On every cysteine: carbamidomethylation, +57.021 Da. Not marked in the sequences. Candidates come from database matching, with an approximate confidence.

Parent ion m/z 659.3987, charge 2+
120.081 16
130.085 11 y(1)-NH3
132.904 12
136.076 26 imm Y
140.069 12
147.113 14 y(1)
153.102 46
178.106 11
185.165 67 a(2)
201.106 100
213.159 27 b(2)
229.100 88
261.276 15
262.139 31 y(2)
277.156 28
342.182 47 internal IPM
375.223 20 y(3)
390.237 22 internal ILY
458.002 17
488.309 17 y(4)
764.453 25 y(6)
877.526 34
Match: VIPMILYLLDK, 0.99
Modifications: none; Backbone bonds with an ion: 6 of 10; Measured neutral mass: 1316.783 Da; Order not fixed by the main ion series: V1-I2, P3-I5, L6-Y7

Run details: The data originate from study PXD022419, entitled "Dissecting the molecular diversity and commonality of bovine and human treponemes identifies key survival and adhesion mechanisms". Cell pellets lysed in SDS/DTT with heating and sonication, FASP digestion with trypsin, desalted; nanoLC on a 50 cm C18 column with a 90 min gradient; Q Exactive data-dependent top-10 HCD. The protein sample was treated with trypsin for digestion. The mass spectrometer was Q Exactive.